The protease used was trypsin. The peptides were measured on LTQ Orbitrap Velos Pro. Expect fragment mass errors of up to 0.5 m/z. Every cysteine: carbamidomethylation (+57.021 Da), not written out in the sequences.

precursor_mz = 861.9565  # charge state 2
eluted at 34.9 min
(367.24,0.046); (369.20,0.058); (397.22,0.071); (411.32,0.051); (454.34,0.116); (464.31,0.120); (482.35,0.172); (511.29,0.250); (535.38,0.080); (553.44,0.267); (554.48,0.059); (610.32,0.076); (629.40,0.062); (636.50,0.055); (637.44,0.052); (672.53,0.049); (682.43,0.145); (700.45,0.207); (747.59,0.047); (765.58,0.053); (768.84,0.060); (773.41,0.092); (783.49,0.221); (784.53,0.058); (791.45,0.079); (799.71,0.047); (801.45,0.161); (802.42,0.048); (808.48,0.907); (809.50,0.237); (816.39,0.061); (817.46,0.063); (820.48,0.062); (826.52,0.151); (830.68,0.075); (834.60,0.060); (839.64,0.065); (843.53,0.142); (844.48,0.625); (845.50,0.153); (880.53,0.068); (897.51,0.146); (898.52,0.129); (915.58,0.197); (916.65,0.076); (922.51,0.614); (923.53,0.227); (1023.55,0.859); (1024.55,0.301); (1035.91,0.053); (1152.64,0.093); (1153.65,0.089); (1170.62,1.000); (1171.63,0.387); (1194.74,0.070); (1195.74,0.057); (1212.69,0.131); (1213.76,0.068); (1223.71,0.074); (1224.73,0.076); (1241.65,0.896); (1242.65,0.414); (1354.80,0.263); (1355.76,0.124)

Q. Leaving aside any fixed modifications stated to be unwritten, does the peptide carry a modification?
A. No modifications to list.

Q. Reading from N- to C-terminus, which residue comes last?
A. Lysine [K].

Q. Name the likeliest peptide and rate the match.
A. APSLLAFTNPTVNSYK (confidence 0.99)

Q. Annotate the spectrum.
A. {"397.22": "y(3)+", "511.29": "y(4)+", "610.32": "y(5)+", "808.48": "y(7)+", "922.51": "y(8)+", "1023.55": "y(9)+", "1170.62": "y(10)+", "1241.65": "y(11)+", "1354.80": "y(12)+", "826.52": "y(15)++", "369.20": "b(4)+", "482.35": "b(5)+", "553.44": "b(6)+", "700.45": "b(7)+", "801.45": "b(8)+", "915.58": "b(9)+", "1212.69": "b(12)+", "791.45": "y(7)-NH3+", "1152.64": "y(10)-H2O+", "1223.71": "y(11)-H2O+", "1224.73": "y(11)-NH3+", "464.31": "b(5)-H2O+", "535.38": "b(6)-H2O+", "682.43": "b(7)-H2O+", "783.49": "b(8)-H2O+", "897.51": "b(9)-H2O+", "1194.74": "b(12)-H2O+", "454.34": "a(5)+", "672.53": "a(7)+", "554.48": "b(6)+ isotope", "784.53": "b(8)-H2O+ isotope", "802.42": "b(8)+ isotope", "809.50": "y(7)+ isotope", "916.65": "b(9)+ isotope", "923.53": "y(8)+ isotope", "1024.55": "y(9)+ isotope", "1171.63": "y(10)+ isotope", "1213.76": "b(12)+ isotope", "1242.65": "y(11)+ isotope", "1355.76": "y(12)+ isotope"}